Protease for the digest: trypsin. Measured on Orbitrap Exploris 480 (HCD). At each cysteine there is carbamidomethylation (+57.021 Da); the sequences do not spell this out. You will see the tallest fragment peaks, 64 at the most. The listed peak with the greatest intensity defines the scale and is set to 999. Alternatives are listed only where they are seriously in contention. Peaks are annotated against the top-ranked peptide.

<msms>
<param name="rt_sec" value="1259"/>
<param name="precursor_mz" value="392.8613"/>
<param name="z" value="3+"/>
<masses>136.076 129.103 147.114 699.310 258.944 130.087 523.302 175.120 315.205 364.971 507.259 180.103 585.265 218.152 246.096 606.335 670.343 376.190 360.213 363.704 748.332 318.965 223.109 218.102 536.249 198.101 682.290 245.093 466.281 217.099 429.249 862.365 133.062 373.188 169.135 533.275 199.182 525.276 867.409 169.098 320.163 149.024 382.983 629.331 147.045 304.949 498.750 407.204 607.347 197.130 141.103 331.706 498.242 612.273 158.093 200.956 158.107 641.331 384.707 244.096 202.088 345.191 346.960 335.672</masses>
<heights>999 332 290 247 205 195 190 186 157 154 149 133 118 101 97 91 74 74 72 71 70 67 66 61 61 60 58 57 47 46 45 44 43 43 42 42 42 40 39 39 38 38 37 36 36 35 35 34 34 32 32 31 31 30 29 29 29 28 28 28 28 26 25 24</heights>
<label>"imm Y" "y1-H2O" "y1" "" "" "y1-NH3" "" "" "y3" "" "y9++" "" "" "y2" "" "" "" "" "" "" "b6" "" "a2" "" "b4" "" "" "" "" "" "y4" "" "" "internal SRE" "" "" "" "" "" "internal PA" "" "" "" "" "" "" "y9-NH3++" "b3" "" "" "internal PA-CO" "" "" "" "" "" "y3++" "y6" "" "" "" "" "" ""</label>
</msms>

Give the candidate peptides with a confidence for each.
YSREPDNPAK
Estimated confidence: 99%
Competing matches: none in contention

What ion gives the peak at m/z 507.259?
m/z 507.259, ion y9++, the last 9 residues (SREPDNPAK), charge 2+.

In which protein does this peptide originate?
Large ribosomal subunit protein uL22 (RpL17, Q5UAS2), residues 4 to 13.

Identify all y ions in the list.
y1, y2, y3, y4, y6 and y9.